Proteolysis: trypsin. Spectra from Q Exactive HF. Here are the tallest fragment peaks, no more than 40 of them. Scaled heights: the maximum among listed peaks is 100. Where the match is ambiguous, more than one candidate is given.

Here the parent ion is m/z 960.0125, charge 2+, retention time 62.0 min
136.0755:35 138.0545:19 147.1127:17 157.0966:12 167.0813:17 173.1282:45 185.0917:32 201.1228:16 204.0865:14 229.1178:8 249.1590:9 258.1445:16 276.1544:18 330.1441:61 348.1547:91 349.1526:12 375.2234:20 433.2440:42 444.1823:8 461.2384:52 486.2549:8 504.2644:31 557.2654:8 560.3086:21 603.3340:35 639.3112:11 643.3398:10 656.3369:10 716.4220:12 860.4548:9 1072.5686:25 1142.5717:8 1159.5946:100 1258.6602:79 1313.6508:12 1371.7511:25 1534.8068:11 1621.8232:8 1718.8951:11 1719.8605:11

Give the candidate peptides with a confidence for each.
TVPSYIVSNNQIVEVEK [99%]

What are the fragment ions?
y10+ at 1159.5946; int PSY at 348.1547; y11+ at 1258.6602; int PSY-H2O at 330.1441; int PSYI at 461.2384; a2+ at 173.1282; y5+ at 603.3340; imm Y at 136.0755; int PS at 185.0917; y4+ at 504.2644; y12+ at 1371.7511; y9+ at 1072.5686; int PSYIV at 560.3086; y3+ at 375.2234; y2+ at 276.1544; y1+ at 147.1127; int PS-H2O at 167.0813; b2+ at 201.1228; y2-H2O+ at 258.1445; int PS-CO at 157.0966; y6+ at 716.4220; y13+ at 1534.8068; y15+ at 1718.8951; b6-H2O+ at 643.3398; y4-H2O+ at 486.2549; y10-NH3+ at 1142.5717; int VE at 229.1178; int SNNQ at 444.1823; y14+ at 1621.8232